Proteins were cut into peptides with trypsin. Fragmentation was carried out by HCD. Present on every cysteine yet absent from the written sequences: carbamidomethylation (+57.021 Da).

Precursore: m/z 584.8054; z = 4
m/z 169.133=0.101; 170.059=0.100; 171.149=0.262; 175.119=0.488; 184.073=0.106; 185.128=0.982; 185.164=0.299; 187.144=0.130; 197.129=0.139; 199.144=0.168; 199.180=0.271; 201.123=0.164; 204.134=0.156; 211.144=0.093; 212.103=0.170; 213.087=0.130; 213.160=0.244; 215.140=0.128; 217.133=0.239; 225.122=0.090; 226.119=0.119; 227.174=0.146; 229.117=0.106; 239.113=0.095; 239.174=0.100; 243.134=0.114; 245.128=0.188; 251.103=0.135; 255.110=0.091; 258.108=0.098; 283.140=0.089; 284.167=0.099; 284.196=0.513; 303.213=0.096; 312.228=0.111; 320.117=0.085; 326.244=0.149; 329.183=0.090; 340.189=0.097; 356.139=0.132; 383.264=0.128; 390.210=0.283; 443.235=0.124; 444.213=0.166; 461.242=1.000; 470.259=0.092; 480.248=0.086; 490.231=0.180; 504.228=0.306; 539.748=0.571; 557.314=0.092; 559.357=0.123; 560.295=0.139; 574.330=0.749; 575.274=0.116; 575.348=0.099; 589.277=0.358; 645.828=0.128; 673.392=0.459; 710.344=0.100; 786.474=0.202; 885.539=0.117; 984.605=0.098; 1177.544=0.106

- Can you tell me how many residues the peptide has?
  20 residues in total.

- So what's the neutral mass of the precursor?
  Evaluating 4 × (m/z − 1.00728) gives 2335.192 Da.

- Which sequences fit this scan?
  {"MSHWLNTHAVIEPFVIATNR": "firm"}

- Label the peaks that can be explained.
  175.119 -> y(1) | 284.196 -> internal AVI | 329.183 -> internal LNT | 340.189 -> internal IEP | 356.139 -> b(3) | 390.210 -> y(3) | 443.235 -> y(4)-H2O | 444.213 -> y(4)-NH3 | 461.242 -> y(4) | 504.228 -> b(8)^2+ | 539.748 -> b(9)^2+ | 557.314 -> y(5)-NH3 | 574.330 -> y(5) | 589.277 -> b(10)^2+ | 645.828 -> b(11)^2+ | 673.392 -> y(6) | 710.344 -> b(12)^2+ | 1177.544 -> b(10)

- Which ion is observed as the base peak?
  The peak at m/z 461.242 belongs to y(4), i.e. the last 4 residues (ATNR), charge 1+.

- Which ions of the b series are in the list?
  b3, b8, b9, b10, b11 and b12.